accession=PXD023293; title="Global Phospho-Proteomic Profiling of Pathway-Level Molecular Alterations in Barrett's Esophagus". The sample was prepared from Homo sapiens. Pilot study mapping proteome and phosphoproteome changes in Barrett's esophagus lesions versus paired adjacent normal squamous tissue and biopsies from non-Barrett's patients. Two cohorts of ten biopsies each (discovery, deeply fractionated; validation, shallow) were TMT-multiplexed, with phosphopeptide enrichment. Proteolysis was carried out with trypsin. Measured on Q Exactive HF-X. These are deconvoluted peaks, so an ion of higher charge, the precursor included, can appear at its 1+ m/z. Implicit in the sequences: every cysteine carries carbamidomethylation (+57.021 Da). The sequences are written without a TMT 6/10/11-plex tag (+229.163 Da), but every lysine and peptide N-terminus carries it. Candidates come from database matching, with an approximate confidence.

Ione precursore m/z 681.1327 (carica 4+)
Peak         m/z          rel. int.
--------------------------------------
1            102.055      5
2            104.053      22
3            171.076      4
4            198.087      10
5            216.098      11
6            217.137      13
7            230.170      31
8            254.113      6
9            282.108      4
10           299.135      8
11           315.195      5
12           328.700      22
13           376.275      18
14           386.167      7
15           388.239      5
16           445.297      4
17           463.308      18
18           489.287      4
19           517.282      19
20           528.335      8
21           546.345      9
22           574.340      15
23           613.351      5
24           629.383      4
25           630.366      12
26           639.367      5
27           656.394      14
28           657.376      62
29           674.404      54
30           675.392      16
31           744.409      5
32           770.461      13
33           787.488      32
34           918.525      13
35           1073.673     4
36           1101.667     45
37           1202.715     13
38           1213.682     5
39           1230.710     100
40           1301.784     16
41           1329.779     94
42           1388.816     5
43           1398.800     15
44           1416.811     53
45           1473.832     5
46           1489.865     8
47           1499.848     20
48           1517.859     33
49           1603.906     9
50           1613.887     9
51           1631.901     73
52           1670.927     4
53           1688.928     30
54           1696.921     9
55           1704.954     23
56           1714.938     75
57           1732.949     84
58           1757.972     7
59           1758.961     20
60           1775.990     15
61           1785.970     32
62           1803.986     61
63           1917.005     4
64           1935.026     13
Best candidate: SAELNKEVSTNTAMIQT(-18.01)SK
Confidence in the match: 80%
Also possible: SAELNKEVSTNTAMIQTS(-18.01)K (prob. 10%)
Peak annotations, taking the likeliest candidate:
ion	m/z
y1	376.275
y2	463.308
y3	546.345
y4	674.404
y5	787.488
y6	918.525
b2	388.239
b3	517.282
b4	630.366
b5	744.409
b6	1101.667
b7	1230.710
b8	1329.779
b9	1416.811
b10	1517.859
b11	1631.901
b12	1732.949
b13	1803.986
b14	1935.026
y2-H2O	445.297
y3-H2O	528.335
y4-H2O	656.394
y4-NH3	657.376
y4-H2O^2	328.700
y5-NH3	770.461
b7-NH3	1213.682
b9-H2O	1398.800
b10-H2O	1499.848
b11-H2O	1613.887
b12-H2O	1714.938
b13-H2O	1785.970
b14-H2O	1917.005
a3	489.287
a6	1073.673
a7	1202.715
a8	1301.784
a9	1388.816
a10	1489.865
a11	1603.906
a12	1704.954
a13	1775.990
int T(-18.01)S	171.076
int TN-H2O	198.087
int TN	216.098
int QT(-18.01)S	299.135
imm. E	102.055
imm. M	104.053
cleaved tag	230.170